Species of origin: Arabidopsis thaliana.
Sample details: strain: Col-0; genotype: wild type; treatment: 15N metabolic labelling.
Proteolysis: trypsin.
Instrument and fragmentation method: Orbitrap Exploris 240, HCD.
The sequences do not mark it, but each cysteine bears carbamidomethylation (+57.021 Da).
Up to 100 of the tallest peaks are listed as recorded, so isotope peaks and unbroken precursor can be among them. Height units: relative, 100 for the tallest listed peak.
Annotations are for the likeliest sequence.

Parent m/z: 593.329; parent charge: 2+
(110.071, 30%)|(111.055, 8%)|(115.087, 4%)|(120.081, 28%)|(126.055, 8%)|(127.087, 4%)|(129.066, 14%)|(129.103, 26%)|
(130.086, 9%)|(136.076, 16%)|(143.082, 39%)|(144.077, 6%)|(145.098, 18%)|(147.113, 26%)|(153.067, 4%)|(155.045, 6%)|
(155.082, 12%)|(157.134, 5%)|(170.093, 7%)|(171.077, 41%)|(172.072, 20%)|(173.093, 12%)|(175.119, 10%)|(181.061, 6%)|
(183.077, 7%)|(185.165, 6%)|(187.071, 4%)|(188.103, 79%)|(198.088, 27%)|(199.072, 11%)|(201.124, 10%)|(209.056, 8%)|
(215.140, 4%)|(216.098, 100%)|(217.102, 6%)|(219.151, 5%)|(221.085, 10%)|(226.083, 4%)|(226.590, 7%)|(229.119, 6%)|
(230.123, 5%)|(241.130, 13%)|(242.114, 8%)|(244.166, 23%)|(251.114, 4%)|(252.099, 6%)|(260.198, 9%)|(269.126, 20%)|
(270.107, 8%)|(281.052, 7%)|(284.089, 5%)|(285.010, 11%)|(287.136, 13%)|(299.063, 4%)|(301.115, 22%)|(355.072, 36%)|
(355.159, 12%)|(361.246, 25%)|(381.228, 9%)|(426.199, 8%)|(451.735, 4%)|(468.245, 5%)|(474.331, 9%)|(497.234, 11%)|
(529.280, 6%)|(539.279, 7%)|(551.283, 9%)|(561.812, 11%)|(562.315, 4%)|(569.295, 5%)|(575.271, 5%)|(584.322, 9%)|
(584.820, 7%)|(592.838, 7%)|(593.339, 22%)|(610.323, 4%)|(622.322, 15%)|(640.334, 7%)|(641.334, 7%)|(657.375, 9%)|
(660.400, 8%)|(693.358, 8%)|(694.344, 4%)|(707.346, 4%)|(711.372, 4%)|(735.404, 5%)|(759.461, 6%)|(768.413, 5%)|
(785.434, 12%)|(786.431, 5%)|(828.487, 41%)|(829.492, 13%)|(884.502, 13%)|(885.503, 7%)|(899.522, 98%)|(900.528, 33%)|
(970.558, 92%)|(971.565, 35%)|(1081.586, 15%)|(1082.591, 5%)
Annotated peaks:
  147.11 y1 +K
  260.20 y2 +L
  361.25 y3 +T
  474.33 y4 +I
  660.40 y6 +GE
  759.46 y7 +V
  828.49 y8 +S[-18.0106]
  899.52 y9 +A
  970.56 y10 +A
  216.10 b2 +NT
  287.14 b3 +A
  129.10 y1-H2O
  130.09 y1-NH3
  198.09 b2-H2O
  199.07 b2-NH3
  269.13 b3-H2O
  270.11 b3-NH3
  188.10 a2
  584.32 precursor-H2O++
  115.09 int(AA-CO)
  143.08 int(AA)
  145.10 int(TA-CO)
  155.08 int(TA-H2O)
  173.09 int(TA)
  187.07 int(GE)
  215.14 int(IT)
  217.10 b2 13C
  584.82 precursor-H2O++ 13C
  829.49 y8 13C
  900.53 y9 13C
  971.57 y10 13C
Assignment: NTAAS[-18.0106]VGEITLK (90%)
Mods: dehydration on S5 | Molecular formula: C51H88N14O18 | Calculated monoisotopic mass: 1184.6401 Da | Precursor neutral mass: 1184.643 Da | Stretches of unproven order: N1-T2, G7-E8